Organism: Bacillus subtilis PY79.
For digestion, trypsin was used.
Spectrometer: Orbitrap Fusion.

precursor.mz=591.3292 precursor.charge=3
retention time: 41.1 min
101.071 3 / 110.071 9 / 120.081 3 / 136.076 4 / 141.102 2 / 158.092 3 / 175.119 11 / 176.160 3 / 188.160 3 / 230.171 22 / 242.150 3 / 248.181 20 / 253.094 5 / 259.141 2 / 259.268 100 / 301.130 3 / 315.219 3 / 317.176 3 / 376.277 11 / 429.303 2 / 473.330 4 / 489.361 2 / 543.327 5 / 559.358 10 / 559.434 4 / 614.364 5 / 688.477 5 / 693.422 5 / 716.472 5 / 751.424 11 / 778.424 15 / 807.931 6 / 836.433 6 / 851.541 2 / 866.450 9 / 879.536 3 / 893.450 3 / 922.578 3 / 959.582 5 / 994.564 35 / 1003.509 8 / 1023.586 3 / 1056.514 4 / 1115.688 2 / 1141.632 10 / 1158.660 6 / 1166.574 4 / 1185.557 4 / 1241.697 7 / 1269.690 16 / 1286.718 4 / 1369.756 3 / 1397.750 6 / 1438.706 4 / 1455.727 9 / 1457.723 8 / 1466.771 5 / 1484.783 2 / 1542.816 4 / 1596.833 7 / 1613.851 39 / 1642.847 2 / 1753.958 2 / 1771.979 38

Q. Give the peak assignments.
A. 101.071 immonium Q, 120.081 immonium F, 136.076 immonium Y, 158.092 y1-NH3, 175.119 y1, 230.171 whole tag, 559.434 a1, 688.477 a2, 716.472 b2, 778.424 y6, 851.541 a3, 879.536 b3, 893.450 y7, 994.564 b4, 1056.514 y8, 1141.632 b5, 1185.557 y9, 1241.697 a6, 1269.690 b6, 1369.756 a7, 1397.750 b7, 1466.771 b8-H2O, 1484.783 b8, 1771.979 precursor

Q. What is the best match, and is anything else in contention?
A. (tmt)-K(tmt)EYDFQQSIR (0.99)

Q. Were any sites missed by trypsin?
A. 1 in total, after K1.